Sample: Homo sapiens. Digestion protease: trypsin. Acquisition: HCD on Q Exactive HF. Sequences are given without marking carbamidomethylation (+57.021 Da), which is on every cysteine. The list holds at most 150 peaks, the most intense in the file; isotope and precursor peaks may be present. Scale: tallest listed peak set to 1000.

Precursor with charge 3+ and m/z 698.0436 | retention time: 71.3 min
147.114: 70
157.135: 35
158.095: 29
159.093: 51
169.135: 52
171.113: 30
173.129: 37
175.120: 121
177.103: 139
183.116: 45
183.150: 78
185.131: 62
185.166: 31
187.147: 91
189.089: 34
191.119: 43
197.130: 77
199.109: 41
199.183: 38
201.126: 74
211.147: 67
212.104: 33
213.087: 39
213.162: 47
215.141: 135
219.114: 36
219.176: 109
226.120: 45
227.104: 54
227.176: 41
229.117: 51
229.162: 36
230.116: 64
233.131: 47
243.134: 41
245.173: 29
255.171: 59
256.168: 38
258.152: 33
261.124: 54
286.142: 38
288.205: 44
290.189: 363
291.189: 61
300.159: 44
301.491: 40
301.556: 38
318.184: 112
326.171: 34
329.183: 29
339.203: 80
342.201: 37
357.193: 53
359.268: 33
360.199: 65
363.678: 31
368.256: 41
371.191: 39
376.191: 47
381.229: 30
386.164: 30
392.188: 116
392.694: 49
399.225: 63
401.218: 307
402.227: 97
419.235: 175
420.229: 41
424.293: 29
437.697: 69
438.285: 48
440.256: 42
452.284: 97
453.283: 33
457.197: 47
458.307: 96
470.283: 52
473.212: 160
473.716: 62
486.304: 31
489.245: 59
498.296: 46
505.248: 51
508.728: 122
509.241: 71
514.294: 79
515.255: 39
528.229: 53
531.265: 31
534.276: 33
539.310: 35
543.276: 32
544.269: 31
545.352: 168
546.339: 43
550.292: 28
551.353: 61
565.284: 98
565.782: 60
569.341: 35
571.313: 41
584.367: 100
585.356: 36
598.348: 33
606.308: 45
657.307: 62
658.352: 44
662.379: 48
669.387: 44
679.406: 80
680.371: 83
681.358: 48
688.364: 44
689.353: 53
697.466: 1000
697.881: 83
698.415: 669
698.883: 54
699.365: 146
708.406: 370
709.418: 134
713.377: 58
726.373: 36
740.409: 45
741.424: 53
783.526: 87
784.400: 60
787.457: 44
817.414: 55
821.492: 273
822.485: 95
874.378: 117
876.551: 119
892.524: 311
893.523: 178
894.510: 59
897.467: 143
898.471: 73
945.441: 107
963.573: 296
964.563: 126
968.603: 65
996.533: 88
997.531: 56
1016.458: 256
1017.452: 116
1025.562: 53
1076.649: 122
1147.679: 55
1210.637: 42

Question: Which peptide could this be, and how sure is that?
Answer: M[+15.9949]LVEPACGAALAAIYSGLLR
Conf.: secure

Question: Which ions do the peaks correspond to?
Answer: 175.120 (y1) | 288.205 (y2) | 458.307 (y4) | 545.352 (y5) | 708.406 (y6) | 821.492 (y7) | 892.524 (y8) | 963.573 (y9) | 1076.649 (y10) | 1147.679 (y11) | 261.124 (b2) | 360.199 (b3) | 489.245 (b4) | 874.378 (b8) | 1016.458 (b10) | 158.095 (y1-NH3) | 197.130 (b2-CH4SO) | 233.131 (a2) | 256.168 (AAL internal) | 326.171 (VEP internal) | 342.201 (LVE internal) | 528.229 (PACGAA internal) | 893.523 (y8 isotope)

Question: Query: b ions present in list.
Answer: b2, b3, b4, b8 and b10.

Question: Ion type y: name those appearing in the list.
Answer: y1, y2, y4, y5, y6, y7, y8, y9, y10 and y11.

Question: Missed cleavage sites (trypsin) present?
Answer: No missed cleavages.

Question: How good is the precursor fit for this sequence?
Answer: The calculated m/z is 698.0358, so the error is +11.1 ppm.